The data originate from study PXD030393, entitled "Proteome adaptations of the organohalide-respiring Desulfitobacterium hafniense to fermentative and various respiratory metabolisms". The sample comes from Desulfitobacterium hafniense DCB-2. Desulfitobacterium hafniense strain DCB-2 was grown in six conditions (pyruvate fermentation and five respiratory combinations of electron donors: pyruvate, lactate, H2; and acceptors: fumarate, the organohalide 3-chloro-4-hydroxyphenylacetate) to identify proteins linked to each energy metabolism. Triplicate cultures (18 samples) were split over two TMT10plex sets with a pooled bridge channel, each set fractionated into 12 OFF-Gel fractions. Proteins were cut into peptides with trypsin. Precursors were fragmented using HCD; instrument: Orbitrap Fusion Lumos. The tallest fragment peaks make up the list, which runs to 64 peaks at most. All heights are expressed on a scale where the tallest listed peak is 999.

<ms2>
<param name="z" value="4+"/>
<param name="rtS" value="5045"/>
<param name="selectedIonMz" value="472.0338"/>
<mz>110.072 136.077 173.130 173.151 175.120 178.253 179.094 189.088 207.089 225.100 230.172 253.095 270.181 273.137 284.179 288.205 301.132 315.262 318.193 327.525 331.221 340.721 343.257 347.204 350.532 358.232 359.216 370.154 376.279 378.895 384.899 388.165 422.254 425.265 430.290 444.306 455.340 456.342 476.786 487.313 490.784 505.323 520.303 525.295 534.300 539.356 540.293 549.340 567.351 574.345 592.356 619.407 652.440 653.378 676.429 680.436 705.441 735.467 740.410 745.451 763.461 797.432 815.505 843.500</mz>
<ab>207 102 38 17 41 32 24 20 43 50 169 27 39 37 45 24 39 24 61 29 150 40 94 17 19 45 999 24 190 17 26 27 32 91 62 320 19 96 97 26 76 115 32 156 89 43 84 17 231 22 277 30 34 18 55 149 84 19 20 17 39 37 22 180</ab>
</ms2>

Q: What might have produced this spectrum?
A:
#1 [TMT6plex]-LSHIYHSILSEK[TMT6plex] (high, 99%)

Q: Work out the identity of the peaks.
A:
110.072 → imm H
136.077 → imm Y
207.089 → int(SH-H2O)
225.100 → int(SH)
230.172 → cleaved tag
273.137 → int(YH-CO)
284.179 → b3++
301.132 → int(YH)
315.262 → a1
327.525 → b6+++
340.721 → b4++
343.257 → b1
370.154 → int(YHS-H2O)
376.279 → y1
388.165 → int(YHS)
422.254 → b5++
430.290 → b2
487.313 → y2-H2O
490.784 → b6++
505.323 → y2
525.295 → b7-H2O++
534.300 → b7++
539.356 → a3
549.340 → b3-H2O
567.351 → b3
574.345 → y3-H2O
592.356 → y3
652.440 → a4
680.436 → b4
705.441 → y4
815.505 → a5
843.500 → b5

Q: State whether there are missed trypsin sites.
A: Zero.

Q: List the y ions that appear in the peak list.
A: y1, y2, y3 and y4.